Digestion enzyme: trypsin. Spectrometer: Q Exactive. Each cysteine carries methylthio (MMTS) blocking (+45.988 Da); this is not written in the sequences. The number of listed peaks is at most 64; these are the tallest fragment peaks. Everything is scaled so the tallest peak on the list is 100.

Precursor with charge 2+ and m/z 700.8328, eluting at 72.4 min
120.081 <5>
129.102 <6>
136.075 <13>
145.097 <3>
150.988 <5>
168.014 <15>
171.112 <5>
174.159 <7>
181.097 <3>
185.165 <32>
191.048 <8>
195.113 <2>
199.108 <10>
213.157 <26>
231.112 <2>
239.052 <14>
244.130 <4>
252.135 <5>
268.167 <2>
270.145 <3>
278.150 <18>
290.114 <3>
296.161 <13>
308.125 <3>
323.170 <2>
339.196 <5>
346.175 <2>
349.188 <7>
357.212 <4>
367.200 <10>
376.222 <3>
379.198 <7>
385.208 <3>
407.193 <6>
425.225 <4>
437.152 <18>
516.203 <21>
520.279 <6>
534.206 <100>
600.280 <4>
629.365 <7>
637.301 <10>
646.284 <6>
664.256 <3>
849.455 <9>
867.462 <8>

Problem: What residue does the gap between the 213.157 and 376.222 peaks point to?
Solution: Spacing 163.065 -> tyrosine (Y), residue mass 163.063.

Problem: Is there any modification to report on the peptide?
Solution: No, nothing to report.

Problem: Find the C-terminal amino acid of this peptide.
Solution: The residue is cysteine (C).

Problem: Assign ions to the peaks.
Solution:
  534.206 y5
  185.165 a2
  213.157 b2
  516.203 y5-H2O
  278.150 int(TPP-H2O)
  437.152 y4
  168.014 y1
  239.052 y2
  296.161 int(TPP)
  136.075 imm Y
  367.200 int(PPTA)
  199.108 int(TP)
  849.455 b8-H2O
  867.462 b8
  520.279 b5
  407.193 int(VYSG)
  252.135 int(PTA-H2O)
  120.081 imm F
  171.112 int(TP-CO)
  244.130 int(SGV)
  376.222 b3
  270.145 int(PTA)
  308.125 int(YSG)
  181.097 int(TP-H2O)
  290.114 int(YSG-H2O)
  195.113 int(PP)
  346.175 int(FTP)

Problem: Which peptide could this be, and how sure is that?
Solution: LVYSGVFTPPTAC
Confidence: 99%